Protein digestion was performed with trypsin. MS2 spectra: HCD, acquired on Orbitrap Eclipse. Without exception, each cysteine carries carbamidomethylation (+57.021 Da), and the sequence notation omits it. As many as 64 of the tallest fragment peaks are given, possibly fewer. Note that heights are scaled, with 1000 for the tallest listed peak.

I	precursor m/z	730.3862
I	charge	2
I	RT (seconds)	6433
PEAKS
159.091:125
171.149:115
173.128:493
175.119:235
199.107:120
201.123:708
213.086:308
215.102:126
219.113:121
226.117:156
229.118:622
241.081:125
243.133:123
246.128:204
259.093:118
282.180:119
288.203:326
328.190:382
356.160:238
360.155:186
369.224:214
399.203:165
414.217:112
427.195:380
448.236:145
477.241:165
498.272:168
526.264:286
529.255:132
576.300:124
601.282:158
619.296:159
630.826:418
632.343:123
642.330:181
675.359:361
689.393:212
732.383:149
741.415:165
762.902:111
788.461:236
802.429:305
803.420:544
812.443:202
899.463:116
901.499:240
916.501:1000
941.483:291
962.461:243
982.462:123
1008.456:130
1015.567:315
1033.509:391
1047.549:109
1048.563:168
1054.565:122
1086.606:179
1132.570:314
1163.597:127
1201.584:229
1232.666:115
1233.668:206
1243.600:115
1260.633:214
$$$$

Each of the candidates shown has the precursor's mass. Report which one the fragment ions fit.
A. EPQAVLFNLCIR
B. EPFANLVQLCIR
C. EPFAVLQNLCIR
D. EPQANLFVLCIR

Answer: C

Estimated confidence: 0.99
Marked peaks:
- 175.119: y1
- 199.107: a2
- 288.203: y2
- 356.160: b3-H2O
- 427.195: b4-H2O
- 448.236: y3
- 526.264: b5-H2O
- 675.359: y5
- 803.420: y6
- 899.463: b8
- 916.501: y7
- 1015.567: y8
- 1086.606: y9
- 1233.668: y10